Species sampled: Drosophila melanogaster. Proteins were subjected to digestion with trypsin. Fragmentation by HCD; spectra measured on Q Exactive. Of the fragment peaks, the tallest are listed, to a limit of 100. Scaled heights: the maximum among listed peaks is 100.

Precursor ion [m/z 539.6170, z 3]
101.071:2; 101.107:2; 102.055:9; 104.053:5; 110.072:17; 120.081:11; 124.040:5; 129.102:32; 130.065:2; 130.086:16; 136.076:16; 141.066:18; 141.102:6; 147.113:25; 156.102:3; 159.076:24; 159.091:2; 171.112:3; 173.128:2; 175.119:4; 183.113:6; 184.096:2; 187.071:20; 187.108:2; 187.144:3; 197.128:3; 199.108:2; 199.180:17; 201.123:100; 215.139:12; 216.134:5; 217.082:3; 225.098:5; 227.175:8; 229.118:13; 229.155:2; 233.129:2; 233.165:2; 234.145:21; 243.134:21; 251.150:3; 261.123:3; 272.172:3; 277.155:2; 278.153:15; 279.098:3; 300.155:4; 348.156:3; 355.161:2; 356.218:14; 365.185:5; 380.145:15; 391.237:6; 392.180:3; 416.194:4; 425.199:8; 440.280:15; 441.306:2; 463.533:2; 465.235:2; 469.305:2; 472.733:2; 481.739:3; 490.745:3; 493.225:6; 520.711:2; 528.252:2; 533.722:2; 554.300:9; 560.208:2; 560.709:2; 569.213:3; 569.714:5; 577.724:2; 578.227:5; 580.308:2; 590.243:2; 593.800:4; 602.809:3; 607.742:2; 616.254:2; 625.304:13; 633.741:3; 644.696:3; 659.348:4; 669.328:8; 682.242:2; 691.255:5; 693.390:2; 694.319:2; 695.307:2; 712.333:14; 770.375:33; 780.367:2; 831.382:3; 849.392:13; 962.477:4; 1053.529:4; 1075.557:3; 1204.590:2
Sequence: GEILELIHSPYMSK
Posterior probability: 99%
Mods: none
Chemical formula: C73H117N17O22S
Monoisotopic mass: 1615.8280 Da
Precursor mass error: +0.7 ppm
Cleavages seen: 12 of 13
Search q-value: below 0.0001
Protein's organism: Drosophila melanogaster
Observed mass: 1615.829 Da
Order not shown by the fragments: G1-E2
What each peak is: 147.11 y(1), 234.15 y(2), 365.19 y(3), 528.25 y(4), 625.30 y(5), 712.33 y(6), 849.39 y(7), 425.20 y(7)++, 962.48 y(8), 481.74 y(8)++, 1075.56 y(9), 1204.59 y(10), 602.81 y(10)++, 659.35 y(11)++, 187.07 b(2), 300.16 b(3), 129.10 y(1)-H2O, 130.09 y(1)-NH3, 216.13 y(2)-H2O, 348.16 y(3)-NH3, 694.32 y(6)-H2O, 695.31 y(6)-NH3, 831.38 y(7)-H2O, 416.19 y(7)-H2O++, 472.73 y(8)-H2O++, 593.80 y(10)-H2O++, 159.08 a(2), 356.22 internal-EIL, 469.31 internal-ILEL, 101.11 imm(K), 102.06 imm(E), 104.05 imm(M), 110.07 imm(H), 136.08 imm(Y)